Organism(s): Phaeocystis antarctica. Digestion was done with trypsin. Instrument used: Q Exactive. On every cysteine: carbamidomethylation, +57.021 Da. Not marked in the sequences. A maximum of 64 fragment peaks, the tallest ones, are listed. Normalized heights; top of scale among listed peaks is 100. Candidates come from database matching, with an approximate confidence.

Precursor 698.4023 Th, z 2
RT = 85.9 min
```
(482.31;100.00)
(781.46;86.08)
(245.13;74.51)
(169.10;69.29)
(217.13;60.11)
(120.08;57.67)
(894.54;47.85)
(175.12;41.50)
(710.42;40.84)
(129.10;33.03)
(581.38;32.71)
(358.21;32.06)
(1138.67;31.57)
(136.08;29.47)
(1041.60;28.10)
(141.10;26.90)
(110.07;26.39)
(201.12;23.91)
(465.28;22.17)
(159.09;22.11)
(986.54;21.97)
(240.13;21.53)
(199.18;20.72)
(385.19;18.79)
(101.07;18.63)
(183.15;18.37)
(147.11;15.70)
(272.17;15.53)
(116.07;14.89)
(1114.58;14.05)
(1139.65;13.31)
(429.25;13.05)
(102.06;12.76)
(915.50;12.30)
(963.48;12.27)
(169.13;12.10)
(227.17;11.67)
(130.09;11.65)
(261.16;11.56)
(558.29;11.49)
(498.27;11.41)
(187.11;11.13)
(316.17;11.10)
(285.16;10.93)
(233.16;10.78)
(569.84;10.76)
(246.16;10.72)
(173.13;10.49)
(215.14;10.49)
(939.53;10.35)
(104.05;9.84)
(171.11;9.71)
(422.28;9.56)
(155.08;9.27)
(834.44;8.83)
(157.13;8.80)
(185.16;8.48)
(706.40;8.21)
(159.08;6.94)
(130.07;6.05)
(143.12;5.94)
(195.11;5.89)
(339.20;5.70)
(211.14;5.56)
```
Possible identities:
  VSAPFLAEVPPLR (confidence 99%)
Theoretical neutral mass: 1394.7922 Da; Precursor mass error: -1.5 ppm; Share of listed intensity explained: 62%; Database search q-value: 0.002; Protein match: Adenosine kinase (PANT1444_LOCUS18056, A0A7S0HYE6); Position in protein: 175-187; Measured neutral mass: 1394.790 Da; Order taken from the database: V1-S2, P10-L12
Fragment ions: 102.06: imm(E) | 120.08: imm(F) | 159.08: int(SA) | 169.10: b2-H2O | 175.12: y1 | 183.15: int(PL-CO) | 187.11: b2 | 195.11: int(PP) | 211.14: int(PL) | 217.13: int(PF-CO) | 233.16: int(FL-CO) | 240.13: b3-H2O | 245.13: int(PF) | 261.16: int(FL) | 316.17: int(APF) | 358.21: int(PFL) | 429.25: int(APFL) | 465.28: y4-NH3 | 482.31: y4 | 558.29: int(PFLAE) | 569.84: y10 2+ | 581.38: y5 | 710.42: y6 | 781.46: y7 | 894.54: y8 | 1041.60: y9 | 1138.67: y10